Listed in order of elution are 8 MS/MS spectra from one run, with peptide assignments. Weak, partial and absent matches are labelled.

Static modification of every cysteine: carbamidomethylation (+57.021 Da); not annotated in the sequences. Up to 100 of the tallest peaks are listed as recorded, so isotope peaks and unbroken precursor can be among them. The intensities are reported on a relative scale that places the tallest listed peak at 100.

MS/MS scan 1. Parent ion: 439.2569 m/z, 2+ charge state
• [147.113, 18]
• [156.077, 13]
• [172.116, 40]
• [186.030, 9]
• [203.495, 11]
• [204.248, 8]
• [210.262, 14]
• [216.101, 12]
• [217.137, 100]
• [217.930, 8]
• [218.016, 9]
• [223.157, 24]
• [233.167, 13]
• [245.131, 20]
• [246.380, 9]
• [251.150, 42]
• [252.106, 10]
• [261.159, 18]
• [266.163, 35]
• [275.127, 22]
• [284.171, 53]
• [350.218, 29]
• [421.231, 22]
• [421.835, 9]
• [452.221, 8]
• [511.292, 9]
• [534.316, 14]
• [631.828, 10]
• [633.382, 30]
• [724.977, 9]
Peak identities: y1 147.113, y2 284.171, y3 421.231, y4 534.316, y5 633.382, b2 245.131, y2-H2O 266.163, a2 217.137, int IH-CO 223.157, int IH 251.150, int HH 275.127, int VIH 350.218
Shortlist:
* MIVIHHK (confidence 99%)

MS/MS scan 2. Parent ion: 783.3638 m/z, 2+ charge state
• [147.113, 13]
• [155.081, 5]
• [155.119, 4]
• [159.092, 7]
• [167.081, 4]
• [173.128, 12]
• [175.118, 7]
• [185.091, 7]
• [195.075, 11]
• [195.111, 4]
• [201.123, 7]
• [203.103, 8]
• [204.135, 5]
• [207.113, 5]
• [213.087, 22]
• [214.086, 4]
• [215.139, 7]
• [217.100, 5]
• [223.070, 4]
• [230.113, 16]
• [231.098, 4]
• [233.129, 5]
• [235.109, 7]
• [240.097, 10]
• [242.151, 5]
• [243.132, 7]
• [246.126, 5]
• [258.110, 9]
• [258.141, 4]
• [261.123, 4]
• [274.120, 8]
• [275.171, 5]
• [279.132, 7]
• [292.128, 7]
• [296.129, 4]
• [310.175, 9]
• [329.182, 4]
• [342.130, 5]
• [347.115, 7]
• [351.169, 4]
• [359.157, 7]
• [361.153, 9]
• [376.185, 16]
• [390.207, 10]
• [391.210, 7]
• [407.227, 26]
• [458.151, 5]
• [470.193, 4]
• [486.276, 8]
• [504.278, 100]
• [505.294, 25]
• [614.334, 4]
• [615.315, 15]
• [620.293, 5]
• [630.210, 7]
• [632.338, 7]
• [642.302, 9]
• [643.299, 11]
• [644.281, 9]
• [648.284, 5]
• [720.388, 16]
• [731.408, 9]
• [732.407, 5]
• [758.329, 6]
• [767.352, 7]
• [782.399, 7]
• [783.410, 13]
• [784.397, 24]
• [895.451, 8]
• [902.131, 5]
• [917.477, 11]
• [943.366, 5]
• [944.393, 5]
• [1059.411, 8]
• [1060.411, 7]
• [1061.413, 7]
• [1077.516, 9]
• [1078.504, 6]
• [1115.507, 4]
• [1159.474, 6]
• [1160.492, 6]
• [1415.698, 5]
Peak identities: y1 147.113, y2 310.175, y3 407.227, y4 504.278, y5 632.338, y6 731.408, y7 917.477, y8 1077.516, b2 231.098, y3-NH3 390.207, y5-NH3 615.315, b2-H2O 213.087, b3-H2O 342.130, b4-H2O 470.193, b5-H2O 630.210, a2 203.103, int TEQ 359.157, imm W 159.092, y6 13C 732.407
Shortlist:
* ETEQCWVQPPYK picked at isotope +1 (confidence 99%)

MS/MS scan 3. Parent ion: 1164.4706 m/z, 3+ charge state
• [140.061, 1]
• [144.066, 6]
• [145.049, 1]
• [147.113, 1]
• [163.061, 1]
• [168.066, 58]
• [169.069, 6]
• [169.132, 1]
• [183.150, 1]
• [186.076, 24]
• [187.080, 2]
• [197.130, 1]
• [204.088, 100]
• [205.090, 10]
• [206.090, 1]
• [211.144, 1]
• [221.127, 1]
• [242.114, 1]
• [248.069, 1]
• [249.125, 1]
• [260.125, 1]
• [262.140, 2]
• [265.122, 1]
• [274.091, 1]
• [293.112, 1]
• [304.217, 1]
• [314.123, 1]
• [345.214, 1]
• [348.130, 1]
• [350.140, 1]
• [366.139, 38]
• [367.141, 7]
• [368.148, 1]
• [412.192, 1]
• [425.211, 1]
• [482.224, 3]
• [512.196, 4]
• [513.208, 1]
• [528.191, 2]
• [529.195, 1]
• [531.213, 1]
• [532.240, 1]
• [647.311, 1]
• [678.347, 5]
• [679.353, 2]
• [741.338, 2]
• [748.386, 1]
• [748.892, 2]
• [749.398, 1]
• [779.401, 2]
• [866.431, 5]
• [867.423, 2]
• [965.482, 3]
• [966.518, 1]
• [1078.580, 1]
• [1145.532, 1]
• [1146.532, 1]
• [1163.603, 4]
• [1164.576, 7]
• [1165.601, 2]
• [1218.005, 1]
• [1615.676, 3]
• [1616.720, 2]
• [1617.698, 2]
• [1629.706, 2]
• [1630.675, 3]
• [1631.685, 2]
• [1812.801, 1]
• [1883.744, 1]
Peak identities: y1 147.113, y2 262.140, y3 425.211, y4 482.224, y6 678.347, y7 779.401, y8 866.431, y9 965.482, y10 1078.580, y13-H2O²⁺ 741.338, y6 13C 679.353
Shortlist:
* QTDNCETCTCYETEISCCTLVSTPVGYDK (confidence 90%)

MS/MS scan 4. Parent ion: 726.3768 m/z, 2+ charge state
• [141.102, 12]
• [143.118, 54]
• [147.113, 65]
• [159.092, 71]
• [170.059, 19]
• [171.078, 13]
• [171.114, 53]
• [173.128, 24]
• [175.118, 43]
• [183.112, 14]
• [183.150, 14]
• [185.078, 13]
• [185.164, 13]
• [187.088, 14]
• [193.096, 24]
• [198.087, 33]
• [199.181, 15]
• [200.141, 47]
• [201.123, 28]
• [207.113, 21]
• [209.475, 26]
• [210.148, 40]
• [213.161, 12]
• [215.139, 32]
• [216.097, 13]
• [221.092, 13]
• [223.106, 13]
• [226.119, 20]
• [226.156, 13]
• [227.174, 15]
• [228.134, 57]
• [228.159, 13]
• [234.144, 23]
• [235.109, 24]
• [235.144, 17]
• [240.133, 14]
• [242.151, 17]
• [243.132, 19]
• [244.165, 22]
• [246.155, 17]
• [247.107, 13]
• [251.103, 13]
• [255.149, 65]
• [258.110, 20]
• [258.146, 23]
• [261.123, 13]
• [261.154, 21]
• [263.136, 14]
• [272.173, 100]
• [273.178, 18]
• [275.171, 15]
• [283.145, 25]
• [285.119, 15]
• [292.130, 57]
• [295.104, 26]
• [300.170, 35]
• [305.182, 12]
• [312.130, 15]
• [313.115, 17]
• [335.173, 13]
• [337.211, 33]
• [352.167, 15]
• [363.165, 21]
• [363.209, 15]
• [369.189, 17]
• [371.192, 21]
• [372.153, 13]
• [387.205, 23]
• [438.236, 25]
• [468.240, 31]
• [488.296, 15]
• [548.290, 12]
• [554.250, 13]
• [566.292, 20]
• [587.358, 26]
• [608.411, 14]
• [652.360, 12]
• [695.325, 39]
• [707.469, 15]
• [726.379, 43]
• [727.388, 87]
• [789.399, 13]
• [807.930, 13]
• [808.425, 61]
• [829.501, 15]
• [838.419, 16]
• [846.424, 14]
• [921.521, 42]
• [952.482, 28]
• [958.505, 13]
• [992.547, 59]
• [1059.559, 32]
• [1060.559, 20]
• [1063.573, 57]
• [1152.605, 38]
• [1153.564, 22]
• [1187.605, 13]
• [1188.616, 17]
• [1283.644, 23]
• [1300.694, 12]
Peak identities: y1 147.113, y2 234.144, y3 305.182, y4 468.240, y6 652.360, y8 838.419, y9 952.482, y11 1152.605, b2 300.170, b3 387.205, b3-H2O 369.189, a2 272.173, precursor²⁺ 726.379, imm W 159.092, a2 13C 273.178
Shortlist:
* WLSINGEAIYASK (confidence 99%)

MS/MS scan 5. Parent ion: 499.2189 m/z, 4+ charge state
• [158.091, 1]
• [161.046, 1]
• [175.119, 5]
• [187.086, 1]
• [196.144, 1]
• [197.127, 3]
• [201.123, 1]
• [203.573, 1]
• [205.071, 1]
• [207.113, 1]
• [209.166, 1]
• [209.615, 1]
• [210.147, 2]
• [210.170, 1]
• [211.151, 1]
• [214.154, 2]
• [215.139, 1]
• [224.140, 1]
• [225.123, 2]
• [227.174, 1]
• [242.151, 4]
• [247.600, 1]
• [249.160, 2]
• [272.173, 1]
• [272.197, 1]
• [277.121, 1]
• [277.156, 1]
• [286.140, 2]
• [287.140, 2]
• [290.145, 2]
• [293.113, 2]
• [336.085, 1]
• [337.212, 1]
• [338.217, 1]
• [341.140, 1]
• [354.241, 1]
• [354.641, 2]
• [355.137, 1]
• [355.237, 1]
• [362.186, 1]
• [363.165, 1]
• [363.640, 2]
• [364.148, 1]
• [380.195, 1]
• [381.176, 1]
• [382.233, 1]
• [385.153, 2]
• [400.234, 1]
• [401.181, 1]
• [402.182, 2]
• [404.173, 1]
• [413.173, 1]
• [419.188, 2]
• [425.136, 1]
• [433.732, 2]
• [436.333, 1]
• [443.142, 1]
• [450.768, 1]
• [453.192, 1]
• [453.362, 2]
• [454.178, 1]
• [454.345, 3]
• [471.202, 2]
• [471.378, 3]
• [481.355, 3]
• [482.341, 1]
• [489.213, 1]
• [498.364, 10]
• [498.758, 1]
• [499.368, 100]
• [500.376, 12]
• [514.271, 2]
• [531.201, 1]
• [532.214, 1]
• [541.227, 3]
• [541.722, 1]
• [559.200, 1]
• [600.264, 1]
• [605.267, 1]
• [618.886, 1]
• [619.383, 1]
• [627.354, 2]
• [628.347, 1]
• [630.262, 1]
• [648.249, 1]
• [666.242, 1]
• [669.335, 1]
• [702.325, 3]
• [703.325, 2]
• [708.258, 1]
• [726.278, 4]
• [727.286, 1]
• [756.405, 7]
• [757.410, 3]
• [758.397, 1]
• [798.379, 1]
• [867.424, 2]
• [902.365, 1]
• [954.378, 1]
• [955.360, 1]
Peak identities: y1 175.119, y2 290.145, y3 443.142, y5 726.278, y5²⁺ 363.640, y6²⁺ 413.173, y7 954.378, b2 242.151, b3 402.182, b4 489.213, y1-NH3 158.091, y3-H2O 425.136, y5-H2O 708.258, y5-H2O²⁺ 354.641, y6-H2O²⁺ 404.173, b2-H2O 224.140, b2-NH3 225.123, b3-NH3 385.153, b4-H2O 471.202, a2 214.154, int SFQ 363.165, y5 13C 727.286
Shortlist:
* QLCSFQIYEVPWEDR with an aluminium ion in place of three protons (+23.958 Da); the site is not settled (confidence 90%)

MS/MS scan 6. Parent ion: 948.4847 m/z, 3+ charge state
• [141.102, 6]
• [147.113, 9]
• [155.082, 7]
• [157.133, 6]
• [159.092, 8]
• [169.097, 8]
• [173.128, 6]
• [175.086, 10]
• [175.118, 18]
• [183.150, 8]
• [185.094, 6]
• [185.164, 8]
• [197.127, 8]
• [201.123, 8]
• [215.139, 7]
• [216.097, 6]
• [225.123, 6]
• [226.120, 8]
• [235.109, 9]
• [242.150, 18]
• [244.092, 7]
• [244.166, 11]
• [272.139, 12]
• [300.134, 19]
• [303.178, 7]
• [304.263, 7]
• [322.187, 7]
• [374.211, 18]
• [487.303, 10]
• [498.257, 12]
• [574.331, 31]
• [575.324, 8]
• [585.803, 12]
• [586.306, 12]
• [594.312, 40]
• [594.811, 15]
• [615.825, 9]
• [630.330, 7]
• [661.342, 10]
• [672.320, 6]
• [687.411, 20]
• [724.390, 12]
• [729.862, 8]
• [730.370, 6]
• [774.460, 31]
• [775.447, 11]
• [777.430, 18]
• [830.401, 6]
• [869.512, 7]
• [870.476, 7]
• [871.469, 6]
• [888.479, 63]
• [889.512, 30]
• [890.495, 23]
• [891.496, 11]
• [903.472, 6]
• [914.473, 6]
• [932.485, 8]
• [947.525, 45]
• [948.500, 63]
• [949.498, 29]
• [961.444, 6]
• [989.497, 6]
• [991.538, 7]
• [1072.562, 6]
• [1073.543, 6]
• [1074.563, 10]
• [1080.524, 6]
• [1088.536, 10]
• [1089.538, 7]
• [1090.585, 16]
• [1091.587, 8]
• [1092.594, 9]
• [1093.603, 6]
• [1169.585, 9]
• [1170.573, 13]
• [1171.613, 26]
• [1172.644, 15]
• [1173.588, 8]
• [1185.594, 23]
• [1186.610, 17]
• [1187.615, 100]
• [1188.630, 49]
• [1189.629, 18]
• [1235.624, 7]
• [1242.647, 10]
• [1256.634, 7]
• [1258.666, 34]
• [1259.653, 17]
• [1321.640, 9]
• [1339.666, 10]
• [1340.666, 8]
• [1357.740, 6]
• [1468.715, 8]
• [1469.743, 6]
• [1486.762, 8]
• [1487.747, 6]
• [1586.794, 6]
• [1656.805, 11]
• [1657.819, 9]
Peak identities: y1 175.118, y2 303.178, y3 374.211, y4 487.303, y5 574.331, y6 687.411, y7 774.460, y8 888.479, y9 1090.585, y10 1187.615, y10²⁺ 594.312, y11 1258.666, y12 1357.740, b2 242.150, b7 777.430, b8 890.495, b9 991.538, b10 1092.594, b12 1339.666, b13 1486.762, b22²⁺ 1235.624, y8-H2O 870.476, y9-H2O 1072.562, y9-NH3 1073.543, y10-H2O 1169.585, y10-NH3 1170.573, y10-NH3²⁺ 585.803, y13-NH3 1487.747, b2-NH3 225.123, b12-H2O 1321.640, b12-H2O²⁺ 661.342, b13-H2O 1468.715, int AP-CO 141.102, int AP 169.097, int SL-CO 173.128, int IT-H2O 197.127, int SL 201.123, int IT 215.139, int QD-CO 216.097, int SF 235.109, int QD 244.092, int PW[+15.9949]-CO 272.139, int PW[+15.9949] 300.134, imm W 159.092, y10-NH3²⁺ 13C 586.306, y10²⁺ 13C 594.811, b8 13C 891.496, y9 13C 1091.587, b10 13C 1093.603, b12 13C 1340.666
Shortlist:
* LQDGLLHITTCSFVAPW[+15.9949]NSLSLAQR (confidence 55%)
* LQDGLLHITTCSFVAP[+15.9949]WNSLSLAQR (confidence 15%)
* other (confidence 30%)
Same sequence; the site is what is uncertain.

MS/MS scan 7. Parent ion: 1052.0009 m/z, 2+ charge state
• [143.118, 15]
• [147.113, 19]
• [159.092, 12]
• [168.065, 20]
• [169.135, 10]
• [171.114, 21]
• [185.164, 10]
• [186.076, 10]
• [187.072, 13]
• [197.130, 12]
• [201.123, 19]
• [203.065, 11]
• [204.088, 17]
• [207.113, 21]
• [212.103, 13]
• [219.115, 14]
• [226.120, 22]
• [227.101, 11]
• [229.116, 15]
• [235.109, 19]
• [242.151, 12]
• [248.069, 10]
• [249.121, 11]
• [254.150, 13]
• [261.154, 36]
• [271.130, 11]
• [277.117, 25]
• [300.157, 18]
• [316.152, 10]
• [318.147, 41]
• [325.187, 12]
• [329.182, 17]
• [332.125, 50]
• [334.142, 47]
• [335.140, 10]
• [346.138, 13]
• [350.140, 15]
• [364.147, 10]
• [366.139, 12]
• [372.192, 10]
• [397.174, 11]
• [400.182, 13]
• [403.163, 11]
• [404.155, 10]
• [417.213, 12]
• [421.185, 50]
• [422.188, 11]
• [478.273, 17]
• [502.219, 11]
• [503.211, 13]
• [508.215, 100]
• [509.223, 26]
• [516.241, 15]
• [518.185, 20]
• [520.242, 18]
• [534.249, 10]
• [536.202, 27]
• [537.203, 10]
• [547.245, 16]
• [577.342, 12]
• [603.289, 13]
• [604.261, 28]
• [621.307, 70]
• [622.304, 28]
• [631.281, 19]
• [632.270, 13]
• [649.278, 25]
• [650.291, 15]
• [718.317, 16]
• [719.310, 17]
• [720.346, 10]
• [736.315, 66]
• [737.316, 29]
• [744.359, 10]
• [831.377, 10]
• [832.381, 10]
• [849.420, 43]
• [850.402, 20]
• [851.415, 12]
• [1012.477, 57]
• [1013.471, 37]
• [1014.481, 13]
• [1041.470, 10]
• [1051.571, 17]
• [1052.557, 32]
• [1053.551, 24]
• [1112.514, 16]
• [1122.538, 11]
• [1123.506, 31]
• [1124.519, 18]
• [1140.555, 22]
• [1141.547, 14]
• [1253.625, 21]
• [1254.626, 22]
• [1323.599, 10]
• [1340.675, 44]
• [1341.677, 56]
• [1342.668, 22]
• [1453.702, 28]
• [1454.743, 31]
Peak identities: y1 147.113, y2 261.154, y3 421.185, y4 508.215, y5 621.307, y6 736.315, y7 849.420, y8 1012.477, y9 1140.555, y11 1340.675, b2 203.065, b3 350.140, b5 536.202, b6 649.278, b11 1253.625, y3-NH3 404.155, y5-H2O 603.289, y6-H2O 718.317, y6-NH3 719.310, y7-NH3 832.381, y9-H2O 1122.538, y9-NH3 1123.506, y11-NH3 1323.599, b3-H2O 332.125, b5-H2O 518.185, b6-H2O 631.281, b7-H2O 744.359, b8-H2O 831.377, int GL-CO 143.118, int GL 171.114, int EG 187.072, int LS 201.123, int SF-CO 207.113, int LD 229.116, int SF 235.109, int LQ 242.151, int SC 248.069, int FE 277.117, int EGL 300.157, int DLS 316.152, int SLQ 329.182, int FEG 334.142, int SFE-H2O 346.138, int SFE 364.147, int QYLD 520.242, y3 13C 422.188, y4 13C 509.223, b5 13C 537.203, y6 13C 737.316, y8 13C 1013.471, y8 13C2 1014.481, y9-NH3 13C 1124.519, b11 13C 1254.626, y11 13C 1341.677
Shortlist:
* DSFEGLLSLQYLDLSCNK picked at isotope +1 (confidence 45%)
* other (confidence 55%)

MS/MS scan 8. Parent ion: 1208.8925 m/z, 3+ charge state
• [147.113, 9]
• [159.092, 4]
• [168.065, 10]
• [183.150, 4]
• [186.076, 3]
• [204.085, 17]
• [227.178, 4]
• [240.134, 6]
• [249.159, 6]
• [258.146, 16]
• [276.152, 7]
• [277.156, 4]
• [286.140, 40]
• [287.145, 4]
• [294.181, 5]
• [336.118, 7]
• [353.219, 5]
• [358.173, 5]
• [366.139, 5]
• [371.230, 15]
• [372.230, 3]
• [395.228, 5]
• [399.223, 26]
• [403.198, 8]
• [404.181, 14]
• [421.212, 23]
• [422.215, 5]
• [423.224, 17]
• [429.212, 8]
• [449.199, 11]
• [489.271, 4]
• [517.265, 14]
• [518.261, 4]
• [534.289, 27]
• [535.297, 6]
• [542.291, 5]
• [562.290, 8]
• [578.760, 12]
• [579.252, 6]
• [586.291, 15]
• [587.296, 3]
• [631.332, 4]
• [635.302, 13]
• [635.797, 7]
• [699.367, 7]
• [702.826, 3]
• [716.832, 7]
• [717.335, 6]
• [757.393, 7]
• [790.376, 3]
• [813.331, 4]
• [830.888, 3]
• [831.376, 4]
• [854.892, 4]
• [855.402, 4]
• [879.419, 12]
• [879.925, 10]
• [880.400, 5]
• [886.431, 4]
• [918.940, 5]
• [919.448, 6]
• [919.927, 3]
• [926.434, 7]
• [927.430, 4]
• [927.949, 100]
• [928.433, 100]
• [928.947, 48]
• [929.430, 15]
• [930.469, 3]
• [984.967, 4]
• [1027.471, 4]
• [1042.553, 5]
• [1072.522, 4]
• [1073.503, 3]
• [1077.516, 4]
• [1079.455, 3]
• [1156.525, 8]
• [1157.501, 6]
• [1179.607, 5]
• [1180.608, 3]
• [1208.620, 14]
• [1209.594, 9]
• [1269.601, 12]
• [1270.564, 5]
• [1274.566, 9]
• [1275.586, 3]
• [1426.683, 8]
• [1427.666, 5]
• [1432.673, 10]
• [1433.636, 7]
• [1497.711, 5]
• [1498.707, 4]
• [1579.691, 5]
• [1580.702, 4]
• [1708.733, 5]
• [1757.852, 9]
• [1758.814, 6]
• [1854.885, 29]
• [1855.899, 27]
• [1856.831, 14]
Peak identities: y1 147.113, y2 294.181, y3 395.228, y4 542.291, y6 757.393, y7 886.431, y10 1274.566, b9 1079.455, y15-NH3 1856.831, y15-H2O²⁺ 928.433, imm W 159.092
Shortlist:
* EALKDEYDDLSDLTAAQQETLSDWESQFTFK picked at isotope +1 (confidence 85%)
* other (confidence 15%)

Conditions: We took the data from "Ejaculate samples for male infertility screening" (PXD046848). The material is from Homo sapiens. Experimental condition: material: whole ejaculate; clinical group: healthy normozoospermic fertile. Proteolysis: trypsin. MS used: Q Exactive HF.